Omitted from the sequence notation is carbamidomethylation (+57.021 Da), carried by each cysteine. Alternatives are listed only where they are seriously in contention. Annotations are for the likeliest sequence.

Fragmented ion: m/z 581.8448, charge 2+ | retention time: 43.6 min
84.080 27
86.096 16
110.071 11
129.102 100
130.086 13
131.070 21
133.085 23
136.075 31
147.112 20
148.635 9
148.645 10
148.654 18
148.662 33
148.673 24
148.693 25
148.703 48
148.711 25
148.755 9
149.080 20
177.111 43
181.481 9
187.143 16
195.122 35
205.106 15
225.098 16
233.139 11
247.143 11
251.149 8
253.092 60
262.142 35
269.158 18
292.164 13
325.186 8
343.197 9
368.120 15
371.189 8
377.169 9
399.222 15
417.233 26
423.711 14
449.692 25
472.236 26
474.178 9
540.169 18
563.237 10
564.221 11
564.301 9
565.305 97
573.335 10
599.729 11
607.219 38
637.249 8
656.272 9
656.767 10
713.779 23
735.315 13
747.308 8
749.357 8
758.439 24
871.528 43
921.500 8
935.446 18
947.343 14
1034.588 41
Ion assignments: y1 +K at 147.112, y6 at 758.439, y7 +L at 871.528, y8 +Y at 1034.588, b2 +KY at 292.164, y1-H2O at 129.102, y1-NH3 at 130.086, precursor-NH3^2 at 573.335, immonium K-NH3 at 84.080, immonium L/I at 86.096, immonium Y at 136.075
Best match: KYLLQEQLK
How sure: 0.99
Molecular formula: C54H91N13O15 | Precursor error: -0.6 ppm | Bond coverage: 4 of 8 | Taxon: Homo sapiens | Measured neutral mass: 1161.675 Da | Order not shown by the fragments: L4-L8

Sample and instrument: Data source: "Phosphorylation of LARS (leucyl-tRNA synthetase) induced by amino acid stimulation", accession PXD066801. Origin (species): Homo sapiens. Experimental condition: strain: HEK293T; material: cells; genotype: overexpression of FLAG-tagged LARS; extract: anti-FLAG affinity purification, in-gel digest of LARS band. For digestion, trypsin was used. For these measurements the instrument was Orbitrap Eclipse.